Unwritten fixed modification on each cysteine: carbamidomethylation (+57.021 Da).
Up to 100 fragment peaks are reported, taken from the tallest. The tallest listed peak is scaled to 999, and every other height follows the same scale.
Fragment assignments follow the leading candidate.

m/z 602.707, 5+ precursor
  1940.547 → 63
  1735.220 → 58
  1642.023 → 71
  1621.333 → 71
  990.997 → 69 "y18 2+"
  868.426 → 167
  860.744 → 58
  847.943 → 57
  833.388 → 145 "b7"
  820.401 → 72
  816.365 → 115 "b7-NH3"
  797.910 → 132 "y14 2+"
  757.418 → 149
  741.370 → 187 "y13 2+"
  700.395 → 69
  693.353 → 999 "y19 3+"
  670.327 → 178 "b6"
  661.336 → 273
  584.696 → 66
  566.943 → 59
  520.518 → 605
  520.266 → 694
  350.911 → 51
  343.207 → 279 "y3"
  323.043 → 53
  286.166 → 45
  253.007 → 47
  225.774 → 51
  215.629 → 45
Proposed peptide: AGWQNIYVPSAEVLHYKGHSTGRDPAR, probability 90%
Modifications: none; Chemical formula: C134H201N41O39; Share of listed intensity explained: 43%; Measured neutral mass: 3008.499 Da; Residues whose order the peaks leave open: A1-I6, S10-V13, H15-D24, P25-R27

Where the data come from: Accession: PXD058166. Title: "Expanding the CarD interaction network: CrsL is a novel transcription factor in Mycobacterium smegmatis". organism=Mycolicibacterium smegmatis. Sample details: material: cells; genotype: wild type (untagged); time: stationary phase (24 h); medium: Middlebrook 7H9 with 0.2% glycerol and 0.05% Tween 80; extract: anti-FLAG immunoprecipitation eluate. Digestion of the proteins employed trypsin. MS2 spectra: HCD, acquired on Orbitrap Fusion Lumos.